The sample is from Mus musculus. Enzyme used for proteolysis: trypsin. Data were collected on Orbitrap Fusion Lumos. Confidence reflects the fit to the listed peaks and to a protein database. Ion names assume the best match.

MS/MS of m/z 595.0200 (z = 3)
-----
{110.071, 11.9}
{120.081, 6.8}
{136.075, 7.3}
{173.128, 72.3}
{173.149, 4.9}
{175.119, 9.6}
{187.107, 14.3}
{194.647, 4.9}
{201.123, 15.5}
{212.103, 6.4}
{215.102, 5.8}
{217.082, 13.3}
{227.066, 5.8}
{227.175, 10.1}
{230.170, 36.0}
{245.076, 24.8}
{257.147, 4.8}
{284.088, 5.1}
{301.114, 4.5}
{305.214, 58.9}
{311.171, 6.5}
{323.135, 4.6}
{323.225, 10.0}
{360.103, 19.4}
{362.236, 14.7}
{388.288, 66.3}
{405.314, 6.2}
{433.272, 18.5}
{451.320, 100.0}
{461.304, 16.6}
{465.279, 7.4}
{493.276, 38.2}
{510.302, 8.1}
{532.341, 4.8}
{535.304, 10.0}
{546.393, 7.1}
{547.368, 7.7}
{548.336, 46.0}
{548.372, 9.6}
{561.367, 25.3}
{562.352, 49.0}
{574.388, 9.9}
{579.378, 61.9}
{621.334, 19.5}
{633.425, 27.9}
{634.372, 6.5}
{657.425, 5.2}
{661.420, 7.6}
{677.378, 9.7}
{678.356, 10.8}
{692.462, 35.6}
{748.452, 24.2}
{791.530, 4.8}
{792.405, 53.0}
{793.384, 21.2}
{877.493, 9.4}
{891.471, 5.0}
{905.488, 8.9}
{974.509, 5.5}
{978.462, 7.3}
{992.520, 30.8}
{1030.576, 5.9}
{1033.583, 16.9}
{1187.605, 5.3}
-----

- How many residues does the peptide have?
  The peptide is 10 residues long.

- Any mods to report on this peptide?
  Yes. What should be reported: a TMTpro tag on K3 and a TMTpro tag on K10.

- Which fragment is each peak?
  451.320,y1 +K[TMTpro]
579.378,y2 +Q
692.462,y3 +L
791.530,y4 +V
201.123,b2 +SL
633.425,b3 +K[TMTpro]
748.452,b4 +D
877.493,b5 +E
992.520,b6 +D
561.367,y2-H2O
562.352,y2-NH3
974.509,b6-H2O
173.128,a2
360.103,internal DED
661.420,internal LK[TMTpro]D
677.378,internal K[TMTpro]DE
792.405,internal K[TMTpro]DED
305.214,intact tag

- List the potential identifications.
  SLK[TMTpro]DEDVLQK[TMTpro]
Assignment confidence: confident, 99%

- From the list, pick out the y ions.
  y1, y2, y3 and y4.

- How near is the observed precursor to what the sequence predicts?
  The calculated m/z equals 595.0201; accordingly, the error equals -0.1 ppm.

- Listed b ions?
  b2, b3, b4, b5 and b6.